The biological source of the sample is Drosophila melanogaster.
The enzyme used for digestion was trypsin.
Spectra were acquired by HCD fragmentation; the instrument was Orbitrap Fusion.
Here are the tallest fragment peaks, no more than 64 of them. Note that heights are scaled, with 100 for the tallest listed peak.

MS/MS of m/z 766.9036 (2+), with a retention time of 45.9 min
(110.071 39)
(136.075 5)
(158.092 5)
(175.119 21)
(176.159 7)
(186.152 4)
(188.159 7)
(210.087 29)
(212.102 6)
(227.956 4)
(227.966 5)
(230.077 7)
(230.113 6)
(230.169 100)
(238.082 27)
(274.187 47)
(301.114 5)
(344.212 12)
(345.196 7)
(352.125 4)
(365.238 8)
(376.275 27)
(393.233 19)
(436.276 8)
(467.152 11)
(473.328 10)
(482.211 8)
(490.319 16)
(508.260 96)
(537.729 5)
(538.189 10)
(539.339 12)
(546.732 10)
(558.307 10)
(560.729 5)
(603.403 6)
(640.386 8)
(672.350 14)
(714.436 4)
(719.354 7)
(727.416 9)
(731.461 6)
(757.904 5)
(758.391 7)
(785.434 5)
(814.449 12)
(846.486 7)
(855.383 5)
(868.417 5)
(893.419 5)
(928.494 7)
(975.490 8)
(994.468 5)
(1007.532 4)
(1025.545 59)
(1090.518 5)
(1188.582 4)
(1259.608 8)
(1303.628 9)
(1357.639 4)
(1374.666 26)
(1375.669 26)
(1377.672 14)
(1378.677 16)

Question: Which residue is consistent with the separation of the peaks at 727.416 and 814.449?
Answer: Gap 87.033: serine (S), residue mass 87.032.

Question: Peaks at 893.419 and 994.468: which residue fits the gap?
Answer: Gap 101.049: threonine (T), residue mass 101.048.

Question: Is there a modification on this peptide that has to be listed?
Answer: Affirmative: a TMT 6/10/11-plex tag on the N-terminus and a TMT 6/10/11-plex tag on K9.

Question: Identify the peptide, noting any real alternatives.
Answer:
1. (+229.16)-YDPNSSTYK(+229.16) - 99%

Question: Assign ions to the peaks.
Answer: 136.075 = Imm-Y, 230.169 = intact tag, 365.238 = a1, 376.275 = y1, 393.233 = b1, 508.260 = b2, 539.339 = y2, 640.386 = y3, 719.354 = b4, 727.416 = y4, 757.904 = prec-H2O++, 758.391 = prec-NH3++, 814.449 = y5, 893.419 = b6, 928.494 = y6, 994.468 = b7, 1007.532 = y7-H2O, 1025.545 = y7

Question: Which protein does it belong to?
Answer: Lachesin (Lac, Q24372), residues 89 to 97; the same sequence is also encoded elsewhere (other genes: 2).

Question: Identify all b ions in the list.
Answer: b1, b2, b4, b6 and b7.